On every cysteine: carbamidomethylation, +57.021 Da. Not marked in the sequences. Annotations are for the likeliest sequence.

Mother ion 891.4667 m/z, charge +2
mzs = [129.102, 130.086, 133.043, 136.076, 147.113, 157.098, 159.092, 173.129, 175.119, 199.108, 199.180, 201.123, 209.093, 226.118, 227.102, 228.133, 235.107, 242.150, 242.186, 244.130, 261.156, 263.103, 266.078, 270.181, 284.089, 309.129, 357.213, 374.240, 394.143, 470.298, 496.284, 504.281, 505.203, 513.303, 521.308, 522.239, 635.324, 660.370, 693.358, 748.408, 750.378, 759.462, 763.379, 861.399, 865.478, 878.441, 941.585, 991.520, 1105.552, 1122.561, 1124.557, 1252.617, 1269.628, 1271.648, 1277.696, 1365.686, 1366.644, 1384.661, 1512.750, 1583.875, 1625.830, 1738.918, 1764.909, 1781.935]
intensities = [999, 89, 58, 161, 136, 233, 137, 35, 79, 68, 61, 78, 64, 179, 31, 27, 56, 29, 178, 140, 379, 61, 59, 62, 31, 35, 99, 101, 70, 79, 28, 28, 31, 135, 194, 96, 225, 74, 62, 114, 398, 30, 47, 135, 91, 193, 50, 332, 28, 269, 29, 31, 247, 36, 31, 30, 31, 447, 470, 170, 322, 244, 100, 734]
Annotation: y1 = 147.113; y2 = 261.156; y3 = 374.240; y4 = 521.308; y6 = 693.358; y7 = 750.378; y8 = 878.441; y9 = 991.520; y10 = 1122.561; y11 = 1269.628; y11^2+ = 635.324; y12 = 1384.661; y13 = 1512.750; y14 = 1625.830; b1 = 157.098; b2 = 270.181; b4 = 513.303; b5 = 660.370; y1-NH3 = 130.086; y2-NH3 = 244.130; y3-NH3 = 357.213; y4-NH3 = 504.281; y12-H2O = 1366.644; a1 = 129.102; a2 = 242.186; precursor = 1781.935; int(IN) = 228.133; int(DF-CO) = 235.107; int(IQ) = 242.150; int(DF) = 263.103; int(DFM) = 394.143; int(KDFM) = 522.239
Best candidate: (+43.01)-IIKDFMIQGGDFINK
ID confidence: fairly confident
PTMs: carbamylation on the N-terminus
Monoisotopic mass: 1780.9182 Da
Share of listed intensity explained: 74%
Bonds covered: 13 of 14
Source protein: Peptidyl-prolyl cis-trans isomerase (NEMVEDRAFT_v1g215109, A7SNV4)
Protein positions: 88-102
Organism: Nematostella vectensis

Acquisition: In terms of species, the sample is from Nematostella vectensis. Peptides were produced with trypsin as the protease. The measurements were made on Q Exactive. Processing: isotope clusters collapsed and converted to charge 1; other peaks left as measured.